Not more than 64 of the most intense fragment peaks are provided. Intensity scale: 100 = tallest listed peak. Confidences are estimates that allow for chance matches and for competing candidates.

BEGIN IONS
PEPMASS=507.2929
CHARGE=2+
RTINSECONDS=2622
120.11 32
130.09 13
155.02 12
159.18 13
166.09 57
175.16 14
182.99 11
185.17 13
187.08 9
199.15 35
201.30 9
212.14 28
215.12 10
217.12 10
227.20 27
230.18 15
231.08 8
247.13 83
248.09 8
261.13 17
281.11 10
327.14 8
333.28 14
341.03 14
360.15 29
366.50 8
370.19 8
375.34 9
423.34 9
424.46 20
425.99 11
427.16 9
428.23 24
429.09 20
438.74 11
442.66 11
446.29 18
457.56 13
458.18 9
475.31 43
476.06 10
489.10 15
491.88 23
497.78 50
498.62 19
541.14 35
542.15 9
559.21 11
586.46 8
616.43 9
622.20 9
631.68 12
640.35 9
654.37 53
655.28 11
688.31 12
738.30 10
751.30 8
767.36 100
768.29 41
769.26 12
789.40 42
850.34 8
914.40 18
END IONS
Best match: VM[Oxidation]ILITDGK[Label:13C(6)15N(2)]
Probability: 99%
Other contenders: -
Mods: oxidation on M2 and a heavy SILAC label on K9
Error: -0.6 ppm
Bonds covered: 8 of 8
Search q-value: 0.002
Order not fixed by the main ion series: none
Fragment assignments: 155.02 is y1 | 212.14 is y2 | 247.13 is b2 | 327.14 is y3 | 360.15 is b3 | 428.23 is y4 | 541.14 is y5 | 542.15 is y5 M+1 | 586.46 is b5 | 654.37 is y6 | 655.28 is y6 M+1 | 767.36 is y7 | 768.29 is y7 M+1 | 914.40 is y8

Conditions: Species of origin: Sus scrofa domesticus. The sample: material: articular cartilage explant; medium: SILAC DMEM with 10% dialyzed FBS, heavy arginine and lysine. The protease here was trypsin. MS2 spectra: HCD, acquired on Orbitrap Fusion Lumos. Fragment tolerance: 0.5 m/z.